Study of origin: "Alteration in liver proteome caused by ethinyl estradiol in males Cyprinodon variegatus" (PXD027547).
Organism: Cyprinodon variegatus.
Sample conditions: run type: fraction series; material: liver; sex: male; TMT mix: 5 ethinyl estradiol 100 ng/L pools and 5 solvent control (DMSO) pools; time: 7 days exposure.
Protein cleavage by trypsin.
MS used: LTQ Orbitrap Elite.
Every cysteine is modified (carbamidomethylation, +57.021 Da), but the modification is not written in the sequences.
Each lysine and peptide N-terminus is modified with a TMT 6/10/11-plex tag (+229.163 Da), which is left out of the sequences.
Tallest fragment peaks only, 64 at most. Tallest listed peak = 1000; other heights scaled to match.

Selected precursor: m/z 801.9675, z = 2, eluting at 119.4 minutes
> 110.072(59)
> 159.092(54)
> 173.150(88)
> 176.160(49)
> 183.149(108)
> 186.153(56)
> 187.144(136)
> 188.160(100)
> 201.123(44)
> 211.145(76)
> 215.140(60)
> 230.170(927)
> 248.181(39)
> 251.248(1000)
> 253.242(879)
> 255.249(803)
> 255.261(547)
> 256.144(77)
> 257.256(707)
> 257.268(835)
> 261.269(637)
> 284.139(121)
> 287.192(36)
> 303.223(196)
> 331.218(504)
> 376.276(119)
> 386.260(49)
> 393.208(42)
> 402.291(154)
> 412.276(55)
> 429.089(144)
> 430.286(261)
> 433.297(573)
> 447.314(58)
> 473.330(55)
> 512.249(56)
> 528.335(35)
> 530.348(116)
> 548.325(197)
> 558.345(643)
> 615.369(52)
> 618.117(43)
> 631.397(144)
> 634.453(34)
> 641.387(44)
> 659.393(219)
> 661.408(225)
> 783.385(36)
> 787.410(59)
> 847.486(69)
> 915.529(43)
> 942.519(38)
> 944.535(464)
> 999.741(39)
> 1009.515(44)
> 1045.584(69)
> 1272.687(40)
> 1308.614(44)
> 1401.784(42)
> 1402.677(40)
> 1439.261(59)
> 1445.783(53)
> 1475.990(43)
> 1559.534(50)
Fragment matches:
376.276	y1 +K
433.297	y2 +G
548.325	y3 +D
661.408	y4 +L
847.486	y5 +W
944.535	y6 +P
1045.584	y7 +T
331.218	b1 +T
430.286	b2 +V
558.345	b3 +Q
659.393	b4 +T
942.519	b6 +PW
412.276	b2-H2O
641.387	b4-H2O
303.223	a1
402.291	a2
530.348	a3
631.397	a4
512.249	int. PWLD
159.092	imm W
230.170	intact tag
Candidate: TVQTPWLDGK - 0.99
PTMs: only the fixed ones; Calculated monoisotopic mass: 1601.9183 Da; Matched intensity: 40%; Cleavages seen: 9 of 9; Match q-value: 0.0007; Protein match: Peptidyl-prolyl cis-trans isomerase (A0A3Q2C785); Organism: Cyprinodon variegatus; Specificity: one end was not made by the enzyme; Order taken from the database: none